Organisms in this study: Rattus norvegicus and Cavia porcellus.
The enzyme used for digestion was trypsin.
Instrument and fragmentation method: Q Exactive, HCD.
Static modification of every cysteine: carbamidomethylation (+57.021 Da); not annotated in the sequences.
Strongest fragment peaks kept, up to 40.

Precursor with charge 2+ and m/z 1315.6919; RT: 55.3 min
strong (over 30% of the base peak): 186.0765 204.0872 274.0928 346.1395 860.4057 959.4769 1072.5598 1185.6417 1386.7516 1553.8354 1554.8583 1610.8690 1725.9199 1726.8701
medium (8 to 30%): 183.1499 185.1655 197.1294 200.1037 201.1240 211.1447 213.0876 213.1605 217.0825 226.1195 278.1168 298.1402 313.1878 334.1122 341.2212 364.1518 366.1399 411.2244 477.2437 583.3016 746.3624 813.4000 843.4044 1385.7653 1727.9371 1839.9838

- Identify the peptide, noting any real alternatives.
  LVDTFSELDGPASLILVNYNFFR
Conf.: high

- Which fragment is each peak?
  1610.8690 = y14, 860.4057 = y6, 1072.5598 = y8, 1725.9199 = y15, 959.4769 = y7, 1185.6417 = y9, 1553.8354 = y13, 346.1395 = internal-DTF-H2O, 1385.7653 = y11, 411.2244 = b4-H2O, 217.0825 = internal-DT, 185.1655 = a2, 746.3624 = y5, 583.3016 = y4, 201.1240 = internal-SL, 364.1518 = internal-DTF, 213.1605 = b2, 226.1195 = internal-GPA, 278.1168 = internal-NY

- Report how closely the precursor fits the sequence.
  Compared with the calculated m/z (1315.6787), the error amounts to +10.0 ppm.

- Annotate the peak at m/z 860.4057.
  The signal at m/z 860.4057 corresponds to y6, namely the last 6 residues (NYNFFR), charge 1+.

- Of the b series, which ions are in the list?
  b2.

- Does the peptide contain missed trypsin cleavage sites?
  Zero.